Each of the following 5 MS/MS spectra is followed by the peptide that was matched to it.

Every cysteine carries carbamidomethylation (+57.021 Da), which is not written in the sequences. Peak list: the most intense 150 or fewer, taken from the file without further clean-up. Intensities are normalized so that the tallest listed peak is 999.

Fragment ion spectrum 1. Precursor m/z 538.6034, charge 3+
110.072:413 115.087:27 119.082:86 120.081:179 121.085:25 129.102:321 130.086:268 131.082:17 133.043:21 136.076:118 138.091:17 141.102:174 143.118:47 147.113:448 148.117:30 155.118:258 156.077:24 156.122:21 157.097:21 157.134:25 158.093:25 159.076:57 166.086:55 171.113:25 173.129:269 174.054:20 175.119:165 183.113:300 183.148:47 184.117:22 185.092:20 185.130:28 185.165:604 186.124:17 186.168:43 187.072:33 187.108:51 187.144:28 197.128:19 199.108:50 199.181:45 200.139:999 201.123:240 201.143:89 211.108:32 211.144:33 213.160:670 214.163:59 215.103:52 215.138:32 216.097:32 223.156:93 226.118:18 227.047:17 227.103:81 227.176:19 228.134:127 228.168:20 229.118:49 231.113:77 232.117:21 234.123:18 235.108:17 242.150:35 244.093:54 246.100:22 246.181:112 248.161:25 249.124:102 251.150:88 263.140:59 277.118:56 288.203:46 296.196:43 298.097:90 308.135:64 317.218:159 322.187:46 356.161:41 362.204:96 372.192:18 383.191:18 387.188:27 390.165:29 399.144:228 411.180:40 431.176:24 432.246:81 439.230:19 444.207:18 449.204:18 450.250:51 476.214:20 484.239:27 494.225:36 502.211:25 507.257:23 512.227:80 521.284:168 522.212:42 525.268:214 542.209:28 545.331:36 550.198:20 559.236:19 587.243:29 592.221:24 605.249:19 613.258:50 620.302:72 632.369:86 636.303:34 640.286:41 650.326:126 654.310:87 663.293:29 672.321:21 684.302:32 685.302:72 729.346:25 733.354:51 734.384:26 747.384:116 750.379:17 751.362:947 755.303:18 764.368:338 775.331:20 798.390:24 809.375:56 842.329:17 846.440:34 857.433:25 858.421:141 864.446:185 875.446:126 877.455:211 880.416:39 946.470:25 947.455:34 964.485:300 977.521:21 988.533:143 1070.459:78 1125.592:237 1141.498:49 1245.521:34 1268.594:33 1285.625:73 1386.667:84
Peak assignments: y1 +K at 147.113; y2 +V at 246.181; y3 +A at 317.218; y4 +D at 432.246; y5 +L at 545.331; y7 +DS at 747.384; y8 +Q at 875.446; y9 +I at 988.533; y10 +H at 1125.592; y11 +C at 1285.625; y12 +T at 1386.667; y13^2 +I at 750.379; b2 +NI at 228.134; y1-18 at 129.102; y1-17 at 130.086; y8-18 at 857.433; y8-17 at 858.421; y11-17 at 1268.594; b2-17 at 211.108; b11-18^2 at 640.286; a2 at 200.139; SLDA internal at 387.188; TCH internal at 399.144; CHI internal at 411.180; DSLD internal at 431.176; IQDS internal at 444.207; ITCH internal at 512.227; H immonium at 110.072; C(cam) immonium at 133.043; y1 isotope at 148.117; a2 isotope at 201.143
Ranking:
- NITCHIQDSLDAVK | very high, 99%
Elemental formula: C67H112N20O24S; Intensity explained: 33%; Backbone bonds with an ion: 12 of 13

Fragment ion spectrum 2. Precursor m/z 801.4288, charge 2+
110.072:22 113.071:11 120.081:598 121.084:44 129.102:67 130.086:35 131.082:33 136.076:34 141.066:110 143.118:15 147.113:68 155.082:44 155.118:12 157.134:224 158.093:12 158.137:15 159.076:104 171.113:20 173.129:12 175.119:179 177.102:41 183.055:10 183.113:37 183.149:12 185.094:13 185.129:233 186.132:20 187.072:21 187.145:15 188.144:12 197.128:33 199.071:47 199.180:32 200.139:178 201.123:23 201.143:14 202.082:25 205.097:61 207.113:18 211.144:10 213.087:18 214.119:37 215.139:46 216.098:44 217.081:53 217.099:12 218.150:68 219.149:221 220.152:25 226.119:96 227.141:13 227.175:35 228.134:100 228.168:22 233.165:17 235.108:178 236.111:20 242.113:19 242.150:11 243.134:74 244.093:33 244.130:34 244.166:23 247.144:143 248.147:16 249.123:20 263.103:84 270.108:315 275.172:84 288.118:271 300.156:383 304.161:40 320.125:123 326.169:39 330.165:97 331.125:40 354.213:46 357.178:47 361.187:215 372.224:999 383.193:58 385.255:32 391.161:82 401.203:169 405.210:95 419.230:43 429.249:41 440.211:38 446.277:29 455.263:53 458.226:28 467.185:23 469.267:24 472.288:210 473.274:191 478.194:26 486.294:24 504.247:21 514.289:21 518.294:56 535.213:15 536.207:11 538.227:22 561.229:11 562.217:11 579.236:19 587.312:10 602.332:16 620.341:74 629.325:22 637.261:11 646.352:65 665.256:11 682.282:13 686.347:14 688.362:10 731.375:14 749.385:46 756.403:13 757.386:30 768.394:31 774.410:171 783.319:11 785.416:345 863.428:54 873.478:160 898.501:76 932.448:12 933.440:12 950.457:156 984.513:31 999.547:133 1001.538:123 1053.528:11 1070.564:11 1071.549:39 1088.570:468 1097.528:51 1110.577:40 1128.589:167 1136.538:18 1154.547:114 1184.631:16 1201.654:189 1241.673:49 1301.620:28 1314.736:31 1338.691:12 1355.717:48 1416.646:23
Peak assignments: y1 +R at 175.119; y2 +E at 304.161; y3 +T at 405.210; y4 +L at 518.294; y5 +Q at 646.352; y6 +Q at 774.410; y7 +V at 873.478; y8 +Q at 1001.538; y9 +S at 1088.570; y10 +L at 1201.654; y11 +L at 1314.736; b2 +AS at 159.076; b3 +E at 288.118; b4 +L at 401.203; b5 +L at 514.289; y1-17 at 158.093; y5-17 at 629.325; y6-18 at 756.403; y6-17 at 757.386; y8-17 at 984.513; y9-18 at 1070.564; y9-17 at 1071.549; y10-17 at 1184.631; b2-18 at 141.066; b3-18 at 270.108; b4-18 at 383.193; a2 at 131.082; a5 at 486.294; SEL internal at 330.165
Ranking:
- ASELLSQVQQLTER | very high, 99%
Elemental formula: C67H116N20O25; Intensity explained: 27%; Backbone bonds with an ion: 12 of 13

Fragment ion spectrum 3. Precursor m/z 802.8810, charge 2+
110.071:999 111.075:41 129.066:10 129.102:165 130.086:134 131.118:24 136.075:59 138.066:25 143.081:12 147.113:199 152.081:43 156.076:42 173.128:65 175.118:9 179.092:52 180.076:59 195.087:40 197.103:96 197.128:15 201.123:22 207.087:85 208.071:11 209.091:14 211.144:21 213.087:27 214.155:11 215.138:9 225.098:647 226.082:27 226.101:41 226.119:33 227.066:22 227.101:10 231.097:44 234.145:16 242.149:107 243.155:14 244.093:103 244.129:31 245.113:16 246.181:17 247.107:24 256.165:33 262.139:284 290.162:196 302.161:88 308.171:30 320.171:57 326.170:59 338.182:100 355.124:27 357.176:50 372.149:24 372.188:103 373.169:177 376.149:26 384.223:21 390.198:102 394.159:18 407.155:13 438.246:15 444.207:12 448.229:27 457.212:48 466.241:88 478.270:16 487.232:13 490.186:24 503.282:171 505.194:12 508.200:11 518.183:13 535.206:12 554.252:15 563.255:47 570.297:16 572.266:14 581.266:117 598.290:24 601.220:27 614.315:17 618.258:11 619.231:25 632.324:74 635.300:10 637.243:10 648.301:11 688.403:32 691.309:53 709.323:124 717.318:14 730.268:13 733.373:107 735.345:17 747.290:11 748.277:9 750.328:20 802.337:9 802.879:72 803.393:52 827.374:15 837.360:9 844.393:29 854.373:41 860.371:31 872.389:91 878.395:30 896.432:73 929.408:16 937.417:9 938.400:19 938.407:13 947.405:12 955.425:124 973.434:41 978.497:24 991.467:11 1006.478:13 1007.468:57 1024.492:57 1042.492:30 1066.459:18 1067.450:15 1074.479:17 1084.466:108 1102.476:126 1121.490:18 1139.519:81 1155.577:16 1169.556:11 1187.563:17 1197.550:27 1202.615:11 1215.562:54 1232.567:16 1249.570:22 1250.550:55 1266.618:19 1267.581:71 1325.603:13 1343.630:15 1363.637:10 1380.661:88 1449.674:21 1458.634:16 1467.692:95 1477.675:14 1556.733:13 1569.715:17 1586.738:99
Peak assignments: y1 +K at 147.113; y2 +D at 262.139; y3 +Q at 390.198; y4 +L at 503.282; y5 +E at 632.324; y6 +T at 733.373; y7 +Y at 896.432; y8 +Q at 1024.492; y9 +D at 1139.519; y10 +Q at 1267.581; y11 +I at 1380.661; y12 +S at 1467.692; b2 +HS at 225.098; b3 +I at 338.182; b4 +Q at 466.241; b5 +D at 581.266; b6 +Q at 709.323; b7 +Y at 872.389; b8 +T at 973.434; b9 +E at 1102.476; b10 +L at 1215.562; b11 +Q at 1343.630; b12 +D at 1458.634; y1-18 at 129.102; y1-17 at 130.086; y2-18 at 244.129; y2-17 at 245.113; y3-18 at 372.188; y3-17 at 373.169; y5-18 at 614.315; y8-18 at 1006.478; y8-17 at 1007.468; y10-18 at 1249.570; y10-17 at 1250.550; y11-17 at 1363.637; y12-18 at 1449.674; b2-18 at 207.087; b3-18 at 320.171; b4-18 at 448.229; b5-18 at 563.255; b6-18 at 691.309; b7-18 at 854.373; b8-18 at 955.425; b9-18 at 1084.466; b10-18 at 1197.550; b11-18 at 1325.603; a2 at 197.103; a4 at 438.246; a7 at 844.393; a9 at 1074.479; a10 at 1187.563; prec^2 at 802.879; SI-28 internal at 173.128; SI internal at 201.123; TE-18 internal at 213.087; IQ-28 internal at 214.155; TE internal at 231.097; IQ internal at 242.149; QD internal at 244.093; IQD internal at 357.176; QDQ internal at 372.149; YTE-18 internal at 376.149; YTE internal at 394.159; DQY internal at 407.155; SIQD internal at 444.207; DQYT internal at 508.200; H immonium at 110.071; Y immonium at 136.075; H immonium isotope at 111.075; b2 isotope at 226.101; b2 2nd isotope at 227.101; IQ internal isotope at 243.155
Ranking:
- HSIQDQYTELQDK | very high, 99%
Elemental formula: C68H105N19O26; Intensity explained: 76%; Backbone bonds with an ion: 12 of 12

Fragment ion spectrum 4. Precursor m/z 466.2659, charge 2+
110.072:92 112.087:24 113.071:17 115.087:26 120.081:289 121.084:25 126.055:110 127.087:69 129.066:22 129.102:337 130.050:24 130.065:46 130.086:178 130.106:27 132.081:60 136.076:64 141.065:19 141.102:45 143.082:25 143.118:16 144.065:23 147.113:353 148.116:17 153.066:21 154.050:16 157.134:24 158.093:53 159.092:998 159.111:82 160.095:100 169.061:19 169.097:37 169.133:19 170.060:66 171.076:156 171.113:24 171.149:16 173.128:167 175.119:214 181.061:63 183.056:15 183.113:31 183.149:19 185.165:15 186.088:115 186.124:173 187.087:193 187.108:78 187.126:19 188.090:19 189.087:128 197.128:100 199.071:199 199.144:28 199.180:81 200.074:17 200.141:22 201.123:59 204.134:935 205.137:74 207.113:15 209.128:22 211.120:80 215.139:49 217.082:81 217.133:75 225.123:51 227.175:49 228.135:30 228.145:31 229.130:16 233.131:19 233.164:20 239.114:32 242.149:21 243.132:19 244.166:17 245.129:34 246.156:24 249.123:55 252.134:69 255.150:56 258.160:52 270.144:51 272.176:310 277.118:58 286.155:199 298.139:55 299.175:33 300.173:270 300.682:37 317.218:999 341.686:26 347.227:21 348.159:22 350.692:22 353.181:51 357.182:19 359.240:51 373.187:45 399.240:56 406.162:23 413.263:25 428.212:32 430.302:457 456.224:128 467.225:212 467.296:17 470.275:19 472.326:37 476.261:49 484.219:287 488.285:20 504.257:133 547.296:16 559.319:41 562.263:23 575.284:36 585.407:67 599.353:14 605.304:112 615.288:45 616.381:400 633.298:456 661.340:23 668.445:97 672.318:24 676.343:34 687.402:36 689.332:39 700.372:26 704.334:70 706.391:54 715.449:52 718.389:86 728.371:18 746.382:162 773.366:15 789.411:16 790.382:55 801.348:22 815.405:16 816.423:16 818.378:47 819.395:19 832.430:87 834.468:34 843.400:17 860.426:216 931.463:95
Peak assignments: y1 +K at 147.113; y2 +G at 204.134; y3 +L at 317.218; y4 +I at 430.302; y5 +W at 616.381; y6 +V at 715.449; b2 +ES at 217.082; y1-18 at 129.102; y1-17 at 130.086; y2-18 at 186.124; y2-17 at 187.108; y5-17 at 599.353; b2-18 at 199.071; b3-18 at 298.139; b4-18 at 484.219; a2 at 189.087; LG-28 internal at 143.118; LG internal at 171.113; IL-28 internal at 199.180; IL internal at 227.175; VW-28 internal at 258.160; WI-28 internal at 272.176; VW internal at 286.155; WI internal at 300.173; SVW internal at 373.187; VWI internal at 399.240; WILG internal at 470.275; W immonium at 159.092; y1 isotope at 148.116; W immonium isotope at 160.095; y2-18 isotope at 187.126; b2-18 isotope at 200.074; y2 isotope at 205.137
Ranking:
- ESVWILGK | very high, 99%
Elemental formula: C44H70N10O12; Intensity explained: 52%; Backbone bonds with an ion: 6 of 7

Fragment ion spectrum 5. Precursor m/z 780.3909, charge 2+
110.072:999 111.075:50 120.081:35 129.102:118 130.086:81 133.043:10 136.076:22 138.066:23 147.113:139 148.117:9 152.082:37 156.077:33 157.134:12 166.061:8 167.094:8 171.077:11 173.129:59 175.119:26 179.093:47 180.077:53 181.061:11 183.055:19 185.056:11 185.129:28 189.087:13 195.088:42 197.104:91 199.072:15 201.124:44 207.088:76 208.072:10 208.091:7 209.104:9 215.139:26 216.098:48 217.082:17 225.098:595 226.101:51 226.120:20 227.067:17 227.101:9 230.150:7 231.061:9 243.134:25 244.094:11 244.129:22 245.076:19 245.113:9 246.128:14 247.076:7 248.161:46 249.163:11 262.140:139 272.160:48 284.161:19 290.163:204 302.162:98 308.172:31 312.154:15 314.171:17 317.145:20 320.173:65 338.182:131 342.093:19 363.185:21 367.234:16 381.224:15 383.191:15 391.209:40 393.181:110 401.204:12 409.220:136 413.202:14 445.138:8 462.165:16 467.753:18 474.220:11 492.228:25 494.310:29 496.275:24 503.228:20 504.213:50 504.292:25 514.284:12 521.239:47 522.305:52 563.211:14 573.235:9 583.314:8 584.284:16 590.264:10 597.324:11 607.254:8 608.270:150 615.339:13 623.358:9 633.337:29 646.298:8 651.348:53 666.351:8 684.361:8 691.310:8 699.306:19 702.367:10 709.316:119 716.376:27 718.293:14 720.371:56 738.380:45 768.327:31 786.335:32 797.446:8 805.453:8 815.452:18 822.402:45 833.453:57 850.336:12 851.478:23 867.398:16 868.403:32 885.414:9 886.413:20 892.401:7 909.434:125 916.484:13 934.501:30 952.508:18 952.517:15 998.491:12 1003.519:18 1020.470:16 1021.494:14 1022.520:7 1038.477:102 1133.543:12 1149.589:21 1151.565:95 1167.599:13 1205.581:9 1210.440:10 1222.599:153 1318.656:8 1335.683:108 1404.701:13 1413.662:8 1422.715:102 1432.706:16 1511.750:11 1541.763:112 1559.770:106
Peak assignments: y1 +K at 147.113; y2 +D at 262.140; y3 +M at 393.181; y4 +Q at 521.239; y5 +S at 608.270; y6 +T at 709.316; y7 +L at 822.402; y8 +S at 909.434; y9 +E at 1038.477; y10 +L at 1151.565; y11 +A at 1222.599; y12 +I at 1335.683; y13 +S at 1422.715; b2 +HS at 225.098; b3 +I at 338.182; b4 +A at 409.220; b5 +L at 522.305; b6 +E at 651.348; b7 +S at 738.380; b9 +LT at 952.508; b11 +SQ at 1167.599; b13 +MD at 1413.662; y1-18 at 129.102; y1-17 at 130.086; y2-18 at 244.129; y2-17 at 245.113; y4-18 at 503.228; y4-17 at 504.213; y5-18 at 590.264; y6-18 at 691.310; y8-17 at 892.401; y9-18 at 1020.470; y10-18 at 1133.543; y11-17 at 1205.581; y12-17 at 1318.656; y13-18 at 1404.701; b2-18 at 207.088; b3-18 at 320.173; b4-18 at 391.209; b5-18 at 504.292; b6-18 at 633.337; b7-18 at 720.371; b8-18 at 833.453; b9-18 at 934.501; b9-18^2 at 467.753; b11-18 at 1149.589; a2 at 197.104; a4 at 381.224; a5 at 494.310; prec at 1559.770; IA-28 internal at 157.134; TS-18 internal at 171.077; SI-28 internal at 173.129; IA internal at 185.129; TS internal at 189.087; ES-18 internal at 199.072; SI internal at 201.124; LT internal at 215.139; SQ internal at 216.098; ES internal at 217.082; LE internal at 243.134; MD internal at 247.076; SIA internal at 272.160; ALE internal at 314.171; TSQ internal at 317.145; ALES internal at 401.204; SQMD internal at 462.165; H immonium at 110.072; H immonium isotope at 111.075; y1 isotope at 148.117; b2-18 isotope at 208.091; b2 isotope at 226.101
Ranking:
- HSIALESLTSQMDK | very high, 99%
Elemental formula: C65H110N18O24S; Intensity explained: 75%; Backbone bonds with an ion: 13 of 13

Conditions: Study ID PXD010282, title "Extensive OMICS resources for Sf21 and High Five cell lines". Organisms in this study: Spodoptera frugiperda and Trichoplusia ni. Digest: trypsin. The software merged each recognised isotope cluster into one peak at charge 1.